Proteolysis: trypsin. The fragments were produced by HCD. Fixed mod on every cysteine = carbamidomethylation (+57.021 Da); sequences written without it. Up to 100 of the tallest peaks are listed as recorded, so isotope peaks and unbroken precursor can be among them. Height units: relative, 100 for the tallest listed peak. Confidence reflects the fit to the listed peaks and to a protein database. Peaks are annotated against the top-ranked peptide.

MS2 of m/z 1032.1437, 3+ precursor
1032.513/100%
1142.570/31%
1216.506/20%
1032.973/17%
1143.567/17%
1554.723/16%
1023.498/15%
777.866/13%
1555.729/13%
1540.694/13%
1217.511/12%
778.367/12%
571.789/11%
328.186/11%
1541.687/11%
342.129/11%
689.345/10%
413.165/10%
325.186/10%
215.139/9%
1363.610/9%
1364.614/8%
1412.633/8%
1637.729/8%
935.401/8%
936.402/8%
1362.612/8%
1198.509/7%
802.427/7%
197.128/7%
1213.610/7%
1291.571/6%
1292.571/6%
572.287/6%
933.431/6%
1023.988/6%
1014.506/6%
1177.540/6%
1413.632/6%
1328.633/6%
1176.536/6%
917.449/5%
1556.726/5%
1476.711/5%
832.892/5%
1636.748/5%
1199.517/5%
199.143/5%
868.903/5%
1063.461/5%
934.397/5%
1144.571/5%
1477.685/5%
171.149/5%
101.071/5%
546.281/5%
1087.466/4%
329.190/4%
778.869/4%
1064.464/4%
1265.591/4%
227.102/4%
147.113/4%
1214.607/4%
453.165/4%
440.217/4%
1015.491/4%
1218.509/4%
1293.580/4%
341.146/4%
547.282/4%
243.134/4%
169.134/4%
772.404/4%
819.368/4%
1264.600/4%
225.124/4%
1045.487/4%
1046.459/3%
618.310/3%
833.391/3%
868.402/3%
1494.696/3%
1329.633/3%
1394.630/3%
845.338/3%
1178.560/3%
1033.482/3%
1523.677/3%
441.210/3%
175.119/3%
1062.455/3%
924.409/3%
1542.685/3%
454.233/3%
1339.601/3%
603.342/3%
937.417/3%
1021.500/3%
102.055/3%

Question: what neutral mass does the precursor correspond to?
A neutral mass of 3093.409 Da follows from (m/z − 1.00728) × 3.

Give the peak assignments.
147.11 [y1 +K]; 618.31 [y5]; 689.35 [y6 +A]; 802.43 [y7 +I]; 917.45 [y8 +D]; 1142.57 [y10 +PQ]; 571.79 [y10++]; 1213.61 [y11 +A]; 1328.63 [y12 +D]; 1554.72 [y14 +PE]; 777.87 [y14++]; 243.13 [b2 +EL]; 1087.47 [b10]; 1216.51 [b11 +E]; 1412.63 [b13 +PV]; 1540.69 [b14 +Q]; 1637.73 [b15 +P]; 819.37 [b15++]; 832.89 [y15-H2O++]; 225.12 [b2-H2O]; 1198.51 [b11-H2O]; 1394.63 [b13-H2O]; 1523.68 [b14-NH3]; 102.06 [a1]; 215.14 [a2]; 169.13 [internal PV-CO]; 197.13 [internal PV]; 227.10 [internal EP]; 325.19 [internal PVQ]; 341.15 [internal PQD]; 342.13 [internal PED]; 413.17 [internal PEDA]; 454.23 [internal EPVQ]; 101.07 [immonium Q]; 572.29 [y10++ isotope]; 778.37 [y14++ isotope]; 778.87 [y14++ 2nd isotope]; 833.39 [y15-H2O++ isotope]; 1143.57 [y10 isotope]; 1144.57 [y10 2nd isotope]; 1199.52 [b11-H2O isotope]; 1214.61 [y11 isotope]; 1217.51 [b11 isotope]; 1218.51 [b11 2nd isotope]; 1329.63 [y12 isotope]; 1413.63 [b13 isotope]; 1541.69 [b14 isotope]; 1542.69 [b14 2nd isotope]; 1555.73 [y14 isotope]; 1556.73 [y14 2nd isotope]

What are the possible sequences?
ELESAAYDHAEPVQPEDAPQDIANDELK
Estimated confidence: 99%

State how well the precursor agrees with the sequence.
The m/z should be 1032.1423 in theory, so the error is +1.4 ppm.